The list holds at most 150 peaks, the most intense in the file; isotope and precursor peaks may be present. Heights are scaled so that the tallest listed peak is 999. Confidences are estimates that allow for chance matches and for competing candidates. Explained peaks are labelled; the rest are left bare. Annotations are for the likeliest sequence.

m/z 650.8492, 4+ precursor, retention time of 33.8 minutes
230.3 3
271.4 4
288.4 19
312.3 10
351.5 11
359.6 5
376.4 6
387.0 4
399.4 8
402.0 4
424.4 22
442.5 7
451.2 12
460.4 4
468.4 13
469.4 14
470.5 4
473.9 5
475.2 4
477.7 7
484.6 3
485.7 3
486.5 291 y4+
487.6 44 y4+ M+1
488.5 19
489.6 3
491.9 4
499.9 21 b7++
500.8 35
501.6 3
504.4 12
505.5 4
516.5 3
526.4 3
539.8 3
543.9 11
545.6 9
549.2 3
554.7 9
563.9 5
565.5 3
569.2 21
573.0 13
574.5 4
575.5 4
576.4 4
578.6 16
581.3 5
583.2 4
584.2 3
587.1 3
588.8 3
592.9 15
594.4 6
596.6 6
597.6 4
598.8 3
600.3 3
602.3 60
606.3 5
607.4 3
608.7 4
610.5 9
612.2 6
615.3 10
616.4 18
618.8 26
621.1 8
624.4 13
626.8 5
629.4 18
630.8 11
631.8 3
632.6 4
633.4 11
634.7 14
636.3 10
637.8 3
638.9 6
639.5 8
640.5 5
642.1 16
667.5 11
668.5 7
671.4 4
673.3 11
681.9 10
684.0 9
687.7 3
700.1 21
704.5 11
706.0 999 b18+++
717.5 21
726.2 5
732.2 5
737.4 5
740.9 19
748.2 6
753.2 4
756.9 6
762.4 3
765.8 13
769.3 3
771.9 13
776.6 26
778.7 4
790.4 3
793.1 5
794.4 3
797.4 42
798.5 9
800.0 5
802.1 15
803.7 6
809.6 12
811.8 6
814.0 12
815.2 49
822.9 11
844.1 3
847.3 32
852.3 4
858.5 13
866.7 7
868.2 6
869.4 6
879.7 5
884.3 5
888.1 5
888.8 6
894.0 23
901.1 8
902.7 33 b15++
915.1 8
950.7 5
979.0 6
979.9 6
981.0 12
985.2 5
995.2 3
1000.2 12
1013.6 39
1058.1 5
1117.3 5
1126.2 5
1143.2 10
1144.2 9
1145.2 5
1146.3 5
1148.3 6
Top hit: [TMT6plex]-EEGRAPEQRPAPNAAPVDPTLR
Confidence: 99%
Close rivals: -
Molecular formula: C108[13C]4H183N34[15N]O36
Theoretical neutral mass: 2599.3670 Da
Explained intensity: 50%
Protein's organism: Homo sapiens
Neutral mass: 2599.368 Da

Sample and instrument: The sample analysed here came from Homo sapiens. Conditions of this sample: run type: fraction series; material: hiPSC-derived pancreatic endocrine cells and adult pancreatic islets (mixed in TMT pool); extract: basic pH reversed-phase peptide fraction. Cleavage enzyme: trypsin. Instrument = Orbitrap Fusion; fragmentation = CID. Low-resolution MS/MS; allow 0.5 m/z on fragment masses.